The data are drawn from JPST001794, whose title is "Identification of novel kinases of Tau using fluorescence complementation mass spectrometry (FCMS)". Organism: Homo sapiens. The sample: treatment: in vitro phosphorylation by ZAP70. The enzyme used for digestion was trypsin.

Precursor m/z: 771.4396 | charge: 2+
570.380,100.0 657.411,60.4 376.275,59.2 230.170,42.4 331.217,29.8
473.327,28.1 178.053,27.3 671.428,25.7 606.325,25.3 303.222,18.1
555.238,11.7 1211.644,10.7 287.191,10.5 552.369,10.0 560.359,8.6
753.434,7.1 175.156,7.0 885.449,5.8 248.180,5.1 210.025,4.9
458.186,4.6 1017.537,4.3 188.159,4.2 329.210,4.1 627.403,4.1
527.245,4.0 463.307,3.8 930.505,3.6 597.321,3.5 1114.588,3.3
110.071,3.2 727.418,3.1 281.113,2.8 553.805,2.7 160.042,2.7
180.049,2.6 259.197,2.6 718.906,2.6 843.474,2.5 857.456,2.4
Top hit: [+229.1629]-TPPSSGEPPK[+229.1629]S (90%)
Modifications: a TMT 6/10/11-plex tag on the N-terminus and a TMT 6/10/11-plex tag on K10 | Formula: C62[13C]8H114N14[15N]2O22 | Theoretical neutral mass: 1540.8503 Da | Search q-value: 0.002 | Order taken from the database: G6-E7
Peak identities:
230.170 whole tag
303.222 a1
331.217 b1
458.186 int. PSSGE
463.307 y2
552.369 int. PPK[+229.1629]
555.238 int. PPSSGE
560.359 y3
597.321 y10-18^2+
606.325 y10^2+
657.411 y4
718.906 b10^2+
843.474 y6
857.456 a7
885.449 b7
930.505 y7
1017.537 y8
1114.588 y9
1211.644 y10